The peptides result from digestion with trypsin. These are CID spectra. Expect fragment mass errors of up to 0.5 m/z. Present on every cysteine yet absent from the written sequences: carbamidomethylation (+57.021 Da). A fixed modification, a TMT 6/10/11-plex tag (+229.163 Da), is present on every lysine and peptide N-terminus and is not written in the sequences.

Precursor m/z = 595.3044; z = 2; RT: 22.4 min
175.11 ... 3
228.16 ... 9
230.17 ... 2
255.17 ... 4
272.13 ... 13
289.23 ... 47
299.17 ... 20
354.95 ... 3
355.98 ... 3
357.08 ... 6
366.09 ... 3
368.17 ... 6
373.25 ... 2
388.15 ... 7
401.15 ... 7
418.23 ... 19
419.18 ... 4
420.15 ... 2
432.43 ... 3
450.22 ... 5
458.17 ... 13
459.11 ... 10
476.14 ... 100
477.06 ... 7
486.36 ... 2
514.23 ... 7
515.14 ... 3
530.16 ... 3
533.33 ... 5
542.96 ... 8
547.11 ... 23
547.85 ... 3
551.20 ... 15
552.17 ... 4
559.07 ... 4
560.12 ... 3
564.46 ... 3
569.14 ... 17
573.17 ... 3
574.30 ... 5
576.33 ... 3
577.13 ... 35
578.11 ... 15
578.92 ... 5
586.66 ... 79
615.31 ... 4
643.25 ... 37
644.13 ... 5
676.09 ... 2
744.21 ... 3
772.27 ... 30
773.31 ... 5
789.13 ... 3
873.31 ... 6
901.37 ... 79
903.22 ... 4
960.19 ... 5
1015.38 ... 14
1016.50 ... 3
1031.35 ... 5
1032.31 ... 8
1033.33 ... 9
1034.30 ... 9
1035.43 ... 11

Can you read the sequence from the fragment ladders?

The precursor m/z of 595.3044 at charge 2+ translates to a neutral mass of 1188.594 Da.

y-ion series, C-terminus onward, starting at 19.018 (water plus a proton):
y1 175.11: +156.09 = R
y2 289.23: +114.12 = N
y3 418.23: +129.00 = E
y4 547.11: +128.88 = E
Gap from the last y ion to MH+: 642.49 = a stretch of undetermined residues

b ions in order from the N-terminus, measured from a proton (1.007):
b2 401.15: +400.14 = a mass that would fit G + N, after taking off the terminal +229.16
b3 514.23: +113.08 = L/I
b4 643.25: +129.02 = E
b5 772.27: +129.02 = E
b6 901.37: +129.10 = E
b7 1015.38: +114.01 = N
From the last b ion to the whole peptide (MH+, less water): 156.21 = R

So far the sequence reads (400.14 Da)LEEENR, with masses in place of the unread parts. L stands for leucine or isoleucine, which have the same mass.

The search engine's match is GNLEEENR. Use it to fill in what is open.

400.14 = [+229.1629]-GN (calculated 400.227)
Calculated mass 1188.594 Da; observed 1188.594 Da.

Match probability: 99%
Assignments:
175.11  y1
272.13  y2-NH3
289.23  y2
373.25  a2
401.15  b2
418.23  y3
419.18  y3 isotope
486.36  a3
514.23  b3
515.14  b3 isotope
530.16  y4-NH3
547.11  y4
615.31  a4
643.25  b4
644.13  b4 isotope
772.27  b5
773.31  b5 isotope
901.37  b6
1015.38  b7
1016.50  b7 isotope